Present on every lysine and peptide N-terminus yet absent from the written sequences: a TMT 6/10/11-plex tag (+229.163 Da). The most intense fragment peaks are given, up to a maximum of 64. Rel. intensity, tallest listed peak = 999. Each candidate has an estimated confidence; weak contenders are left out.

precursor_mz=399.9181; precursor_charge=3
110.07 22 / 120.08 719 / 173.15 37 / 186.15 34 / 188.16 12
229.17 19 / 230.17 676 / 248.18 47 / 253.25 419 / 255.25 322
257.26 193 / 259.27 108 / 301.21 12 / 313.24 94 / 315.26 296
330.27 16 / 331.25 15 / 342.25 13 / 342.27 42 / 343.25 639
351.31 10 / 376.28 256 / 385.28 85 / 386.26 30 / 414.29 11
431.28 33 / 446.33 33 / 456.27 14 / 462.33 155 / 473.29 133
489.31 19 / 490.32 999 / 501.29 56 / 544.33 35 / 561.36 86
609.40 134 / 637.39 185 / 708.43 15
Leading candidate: FALFGGK (0.70)
Annotated peaks:
* 120.08 = imm. F
* 230.17 = tag ion
* 376.28 = y1
* 473.29 = y3-NH3
* 490.32 = y3
* 561.36 = b3
* 637.39 = y4
* 708.43 = b4

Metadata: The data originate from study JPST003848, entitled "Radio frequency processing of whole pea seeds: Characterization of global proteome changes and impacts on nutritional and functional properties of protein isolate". Organism of origin: Lathyrus oleraceus subsp. oleraceus. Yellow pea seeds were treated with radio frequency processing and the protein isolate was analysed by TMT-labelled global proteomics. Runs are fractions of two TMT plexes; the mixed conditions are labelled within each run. Proteins were digested with trypsin. The experiment used Q Exactive as its mass spectrometer.